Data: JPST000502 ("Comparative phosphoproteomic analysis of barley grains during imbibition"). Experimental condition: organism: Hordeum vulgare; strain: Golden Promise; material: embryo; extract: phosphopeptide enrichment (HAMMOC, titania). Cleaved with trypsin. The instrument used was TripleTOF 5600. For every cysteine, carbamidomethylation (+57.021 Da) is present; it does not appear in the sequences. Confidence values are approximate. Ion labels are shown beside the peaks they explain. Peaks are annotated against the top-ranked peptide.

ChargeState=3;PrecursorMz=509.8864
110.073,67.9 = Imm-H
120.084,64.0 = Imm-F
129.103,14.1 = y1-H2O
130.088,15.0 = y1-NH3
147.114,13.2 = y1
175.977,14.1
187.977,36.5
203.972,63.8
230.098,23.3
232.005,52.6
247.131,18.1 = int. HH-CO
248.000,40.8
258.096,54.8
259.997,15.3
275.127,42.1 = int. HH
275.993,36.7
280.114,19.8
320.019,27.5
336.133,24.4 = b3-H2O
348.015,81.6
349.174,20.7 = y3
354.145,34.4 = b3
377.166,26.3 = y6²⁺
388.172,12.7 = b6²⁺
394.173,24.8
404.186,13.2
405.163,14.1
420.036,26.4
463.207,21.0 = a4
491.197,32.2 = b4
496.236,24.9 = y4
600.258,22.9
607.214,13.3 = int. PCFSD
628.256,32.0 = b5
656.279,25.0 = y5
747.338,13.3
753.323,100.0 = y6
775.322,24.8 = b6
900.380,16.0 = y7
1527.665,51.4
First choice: SQ[Deamidated]HHHFPCFSDK
Match confidence: 95%
Calculated mass: 1526.6361 Da | Error: +0.8 ppm | Matched intensity: 50% | Bond coverage: 8 of 11 | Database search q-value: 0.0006